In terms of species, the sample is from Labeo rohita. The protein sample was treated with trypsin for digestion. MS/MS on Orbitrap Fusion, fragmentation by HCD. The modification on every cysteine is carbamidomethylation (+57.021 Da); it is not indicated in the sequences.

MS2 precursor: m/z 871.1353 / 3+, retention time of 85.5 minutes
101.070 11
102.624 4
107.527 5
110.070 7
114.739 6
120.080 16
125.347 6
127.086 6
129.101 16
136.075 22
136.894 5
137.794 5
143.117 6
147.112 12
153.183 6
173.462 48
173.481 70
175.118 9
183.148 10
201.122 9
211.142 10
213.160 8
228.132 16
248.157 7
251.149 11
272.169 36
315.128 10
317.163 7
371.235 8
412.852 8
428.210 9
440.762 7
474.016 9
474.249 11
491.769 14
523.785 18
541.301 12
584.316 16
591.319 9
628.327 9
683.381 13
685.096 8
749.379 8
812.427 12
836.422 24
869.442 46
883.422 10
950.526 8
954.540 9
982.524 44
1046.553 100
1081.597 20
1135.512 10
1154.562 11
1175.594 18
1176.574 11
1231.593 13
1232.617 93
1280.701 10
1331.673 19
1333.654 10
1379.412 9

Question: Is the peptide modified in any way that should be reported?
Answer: Nope.

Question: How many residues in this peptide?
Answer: Number of residues: 24.

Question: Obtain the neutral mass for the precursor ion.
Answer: 2610.384 Da, calculated as (m/z − 1.00728) × 3.

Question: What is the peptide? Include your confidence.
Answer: LHYVAVEGLVQAVGEPISSQYVPR
Conf.: firm

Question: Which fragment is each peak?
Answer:
mz,ion
1046.553,y9
1232.617,y11
869.442,b8
982.524,b9
272.169,y2
836.422,y7
136.075,Y immonium
1081.597,b10
1331.673,y12
1175.594,y10
523.785,y9^2+
584.316,b5
228.132,int. VQ
491.769,b9^2+
683.381,b6
812.427,b7
541.301,b10^2+
101.070,Q immonium
251.149,b2
211.142,int. PI
183.148,int. PI-28
1280.701,b12
201.122,int. IS
954.540,a9
175.118,y1
371.235,y3
213.160,int. LV
749.379,y6
110.070,H immonium